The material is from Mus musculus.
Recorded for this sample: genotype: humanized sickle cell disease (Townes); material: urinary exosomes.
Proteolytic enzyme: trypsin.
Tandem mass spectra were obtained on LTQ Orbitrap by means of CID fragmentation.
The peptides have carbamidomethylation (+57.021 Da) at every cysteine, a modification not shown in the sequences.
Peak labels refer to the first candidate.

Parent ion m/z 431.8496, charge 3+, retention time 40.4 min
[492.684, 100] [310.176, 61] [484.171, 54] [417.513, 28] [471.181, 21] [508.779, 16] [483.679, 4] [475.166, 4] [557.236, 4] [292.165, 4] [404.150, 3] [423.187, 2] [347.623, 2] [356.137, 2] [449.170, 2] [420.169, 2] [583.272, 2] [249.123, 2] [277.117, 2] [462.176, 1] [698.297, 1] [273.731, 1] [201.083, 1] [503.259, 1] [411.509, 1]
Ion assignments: 310.176 y2 +YK, 583.272 y5 +GTD, 698.297 y6 +D, 423.187 y7 2+ +F, 557.236 y9 2+ +MH, 449.170 b3 +(+43.01)-HMH, 356.137 b5 2+ +FD, 492.684 b8 2+ +GTD, 292.165 y2-H2O, 483.679 b8-H2O 2+
Best match: (+43.01)-HMHFDGTDYK
Confidence: 0.80
Neutral mass: 1292.527 Da